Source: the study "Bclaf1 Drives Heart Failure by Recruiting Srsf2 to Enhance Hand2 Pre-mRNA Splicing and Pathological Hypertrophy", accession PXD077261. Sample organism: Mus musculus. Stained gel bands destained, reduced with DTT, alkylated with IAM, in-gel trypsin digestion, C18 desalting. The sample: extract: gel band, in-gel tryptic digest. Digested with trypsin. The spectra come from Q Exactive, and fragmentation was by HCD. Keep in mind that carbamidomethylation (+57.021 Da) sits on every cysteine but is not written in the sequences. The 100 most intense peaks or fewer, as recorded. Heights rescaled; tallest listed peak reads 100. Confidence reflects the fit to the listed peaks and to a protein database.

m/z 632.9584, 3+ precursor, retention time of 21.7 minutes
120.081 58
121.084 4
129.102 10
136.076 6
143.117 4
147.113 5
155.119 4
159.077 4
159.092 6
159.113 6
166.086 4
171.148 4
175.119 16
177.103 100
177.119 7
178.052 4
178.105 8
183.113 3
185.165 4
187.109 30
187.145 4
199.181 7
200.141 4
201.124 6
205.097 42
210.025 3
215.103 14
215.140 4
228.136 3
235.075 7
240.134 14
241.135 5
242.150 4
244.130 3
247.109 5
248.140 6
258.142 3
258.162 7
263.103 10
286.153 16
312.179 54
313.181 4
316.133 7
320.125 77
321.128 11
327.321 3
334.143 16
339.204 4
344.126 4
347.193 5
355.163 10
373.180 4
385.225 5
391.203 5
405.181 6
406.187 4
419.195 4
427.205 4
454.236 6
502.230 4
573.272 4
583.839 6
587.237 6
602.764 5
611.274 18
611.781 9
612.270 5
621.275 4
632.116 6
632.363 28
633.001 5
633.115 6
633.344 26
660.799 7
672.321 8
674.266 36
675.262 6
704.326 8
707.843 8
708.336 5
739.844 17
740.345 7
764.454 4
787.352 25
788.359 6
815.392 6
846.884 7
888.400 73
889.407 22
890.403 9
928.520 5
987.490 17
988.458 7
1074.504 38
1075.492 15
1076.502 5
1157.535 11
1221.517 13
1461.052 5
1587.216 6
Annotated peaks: {"175.12": "y1 +R", "312.18": "y2 +H", "427.21": "y3 +D", "587.24": "y4 +C", "674.27": "y5 +S", "787.35": "y6 +L", "888.40": "y7 +T", "1074.50": "y9 +SV", "611.27": "y10++ +M[Oxidation]", "660.80": "y11++ +V", "704.33": "y12++ +S", "739.84": "y13++ +A", "846.88": "y15++ +DV", "205.10": "b2 +GF", "320.13": "b3 +D", "419.20": "b4 +V", "1157.54": "y10-CH4SO", "602.76": "y10-NH3++", "672.32": "y12-CH4SO++", "707.84": "y13-CH4SO++", "177.10": "a2", "159.08": "internal AS", "159.11": "internal SV-CO", "183.11": "internal VT-H2O", "187.11": "internal SV", "187.15": "internal TL-CO", "201.12": "internal VT", "215.10": "internal DV", "215.14": "internal TL", "235.08": "internal M[Oxidation]S", "263.10": "internal FD", "316.13": "internal SVM[Oxidation]-H2O", "334.14": "internal SVM[Oxidation]", "405.18": "internal ASVM[Oxidation]", "120.08": "F immonium", "121.08": "F immonium isotope", "178.11": "a2 isotope", "313.18": "y2 isotope", "321.13": "b3 isotope", "611.78": "y10++ isotope", "740.35": "y13++ isotope", "788.36": "y6 isotope", "889.41": "y7 isotope", "890.40": "y7 2nd isotope"}
Leading candidate: GFDVASVM[Oxidation]SVTLSCDHR
Estimated probability: 99%
PTMs: oxidation on M8
Formula: C78H125N23O28S2
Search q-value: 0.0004
Protein: Dihydrolipoyllysine-residue acetyltransferase component of pyruvate dehydrogenase complex, mitochondrial (Dlat, Q8BMF4)
Location: 600-616
Neutral mass: 1895.853 Da